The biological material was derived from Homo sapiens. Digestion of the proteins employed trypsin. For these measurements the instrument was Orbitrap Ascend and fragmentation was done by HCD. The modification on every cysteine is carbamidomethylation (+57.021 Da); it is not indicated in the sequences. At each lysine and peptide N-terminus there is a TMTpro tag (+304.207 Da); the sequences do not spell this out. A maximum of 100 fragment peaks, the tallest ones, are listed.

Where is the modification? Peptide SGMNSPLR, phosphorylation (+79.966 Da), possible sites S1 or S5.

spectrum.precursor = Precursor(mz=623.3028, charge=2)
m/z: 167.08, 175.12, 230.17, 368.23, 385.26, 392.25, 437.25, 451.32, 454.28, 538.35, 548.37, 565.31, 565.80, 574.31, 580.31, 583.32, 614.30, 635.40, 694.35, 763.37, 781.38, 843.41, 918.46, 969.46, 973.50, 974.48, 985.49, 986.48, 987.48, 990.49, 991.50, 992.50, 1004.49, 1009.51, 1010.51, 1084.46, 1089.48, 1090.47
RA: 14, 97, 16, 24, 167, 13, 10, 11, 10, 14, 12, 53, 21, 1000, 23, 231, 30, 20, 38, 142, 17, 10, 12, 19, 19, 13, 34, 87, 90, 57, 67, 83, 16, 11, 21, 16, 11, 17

b1 at 392.25, b3 at 580.31 and b4 at 694.35 will fit S5 but will not fit S1. The answer is S5, corresponding to SGMNS[+79.9663]PLR.

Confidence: almost certain, 99%
Peak labels: y1 at 175.12; y3-NH3 at 368.23; y3 at 385.26; b1 at 392.25; y4-H3PO4 at 454.28; parent-H3PO4^2 at 574.31; b3 at 580.31; parent-H2O^2 at 614.30; b4 at 694.35; b5-H3PO4 at 763.37; b7-H3PO4 at 973.50